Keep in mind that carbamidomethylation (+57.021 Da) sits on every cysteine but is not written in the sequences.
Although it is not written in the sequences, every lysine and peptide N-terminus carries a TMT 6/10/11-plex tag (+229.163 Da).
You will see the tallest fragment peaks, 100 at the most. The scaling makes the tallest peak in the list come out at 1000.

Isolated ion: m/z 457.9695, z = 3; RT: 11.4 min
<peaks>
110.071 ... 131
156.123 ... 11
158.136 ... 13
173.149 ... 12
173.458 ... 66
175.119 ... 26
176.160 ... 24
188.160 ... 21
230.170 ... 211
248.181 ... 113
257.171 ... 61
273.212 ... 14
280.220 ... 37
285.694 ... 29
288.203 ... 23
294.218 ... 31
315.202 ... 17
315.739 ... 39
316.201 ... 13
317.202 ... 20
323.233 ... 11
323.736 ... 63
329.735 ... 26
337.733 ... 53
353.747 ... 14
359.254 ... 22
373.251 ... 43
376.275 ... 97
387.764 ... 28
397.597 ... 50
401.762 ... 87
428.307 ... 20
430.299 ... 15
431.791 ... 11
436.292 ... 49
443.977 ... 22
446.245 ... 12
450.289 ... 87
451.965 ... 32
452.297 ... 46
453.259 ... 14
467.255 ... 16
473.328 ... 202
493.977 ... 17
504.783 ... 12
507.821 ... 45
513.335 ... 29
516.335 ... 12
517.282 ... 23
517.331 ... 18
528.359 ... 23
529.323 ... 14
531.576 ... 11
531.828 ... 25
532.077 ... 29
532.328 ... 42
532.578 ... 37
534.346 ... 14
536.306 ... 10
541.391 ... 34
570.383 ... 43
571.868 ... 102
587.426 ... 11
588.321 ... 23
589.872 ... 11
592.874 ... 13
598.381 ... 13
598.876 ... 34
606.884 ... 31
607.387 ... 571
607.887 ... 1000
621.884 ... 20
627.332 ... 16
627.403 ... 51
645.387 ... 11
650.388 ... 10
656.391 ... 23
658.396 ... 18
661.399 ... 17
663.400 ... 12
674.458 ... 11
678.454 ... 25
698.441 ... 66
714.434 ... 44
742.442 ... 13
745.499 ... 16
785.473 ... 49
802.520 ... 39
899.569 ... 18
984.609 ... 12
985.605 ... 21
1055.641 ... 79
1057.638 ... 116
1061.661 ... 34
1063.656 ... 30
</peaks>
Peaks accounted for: 376.275 is y1, 473.328 is y2, 570.383 is y3, 285.694 is y3(2+), 627.403 is y4, 714.434 is y5, 785.473 is y6, 587.426 is b1, 294.218 is b1(2+), 329.735 is b2(2+), 745.499 is b3, 373.251 is b3(2+), 802.520 is b4, 401.762 is b4(2+), 899.569 is b5, 450.289 is b5(2+), 451.965 is parent-H2O(3+), 452.297 is parent-NH3(3+), 230.170 is tag ion
Match: KASGPPK
Estimated confidence: secure
Mass error: +0.9 ppm
Backbone bonds with an ion: 6 of 6
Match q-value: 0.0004
Protein: Cysteine-rich protein 2 (CRIP2, P52943)
Residues: 102-108
Taxon: Homo sapiens
Order not shown by the fragments: none

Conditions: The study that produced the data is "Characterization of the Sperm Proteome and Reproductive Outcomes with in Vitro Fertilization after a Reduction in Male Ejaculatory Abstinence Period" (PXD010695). In terms of species, the sample is from Homo sapiens. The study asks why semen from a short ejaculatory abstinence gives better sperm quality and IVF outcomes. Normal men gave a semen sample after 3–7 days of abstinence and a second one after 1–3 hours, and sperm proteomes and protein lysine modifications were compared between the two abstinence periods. Experimental condition: material: sperm from semen; clinical group: normal. Enzyme: trypsin. Recorded with HCD fragmentation (instrument: Orbitrap Fusion).